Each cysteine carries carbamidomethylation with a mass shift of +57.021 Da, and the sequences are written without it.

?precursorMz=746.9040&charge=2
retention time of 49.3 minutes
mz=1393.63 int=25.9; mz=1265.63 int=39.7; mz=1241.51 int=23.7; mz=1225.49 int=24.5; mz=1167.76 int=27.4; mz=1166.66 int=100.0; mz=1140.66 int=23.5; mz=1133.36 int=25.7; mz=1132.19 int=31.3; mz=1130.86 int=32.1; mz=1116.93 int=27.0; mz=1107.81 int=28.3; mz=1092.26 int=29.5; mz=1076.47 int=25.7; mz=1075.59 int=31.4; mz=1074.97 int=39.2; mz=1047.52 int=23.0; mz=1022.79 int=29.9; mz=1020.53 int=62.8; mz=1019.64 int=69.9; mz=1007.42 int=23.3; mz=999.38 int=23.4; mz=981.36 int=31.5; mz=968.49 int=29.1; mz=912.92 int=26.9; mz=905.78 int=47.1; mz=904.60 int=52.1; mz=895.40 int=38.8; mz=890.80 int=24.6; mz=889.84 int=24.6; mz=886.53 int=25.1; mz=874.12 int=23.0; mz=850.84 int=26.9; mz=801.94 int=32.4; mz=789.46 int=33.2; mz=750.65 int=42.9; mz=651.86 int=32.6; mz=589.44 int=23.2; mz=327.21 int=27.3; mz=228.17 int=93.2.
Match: INVFDDSITSLIR
Match confidence: near certain
Elemental formula: C66H109N17O22; Precursor mass error: +0.1 ppm; Share of listed intensity explained: 35%; Cleavages seen: 5 of 12; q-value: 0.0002; From protein: Ribosome-recycling factor (frr, P57328); Position in protein: 67-79; Precursor neutral mass: 1491.793 Da; Stretches of unproven order: I1-N2, S7-R13
Marked peaks:
228.17 b_2
327.21 b_3
589.44 y_5 or b_5
789.46 y_7
886.53 b_8-H2O or y_8-H2O
904.60 y_8
1019.64 y_9
1166.66 y_10
1167.76 y_10+i
1265.63 y_11

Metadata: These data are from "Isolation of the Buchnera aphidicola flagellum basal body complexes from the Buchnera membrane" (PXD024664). Sample species: Buchnera aphidicola str. APS (Acyrthosiphon pisum). Sample conditions: strain: APS (symbiont of Acyrthosiphon pisum); material: Buchnera cells isolated from pea aphids; host: Acyrthosiphon pisum line LSR1, 4th instar. Proteins were digested with trypsin. Tandem mass spectra were obtained on Orbitrap Fusion. Fragment masses are of low resolution, good to about 0.5 m/z.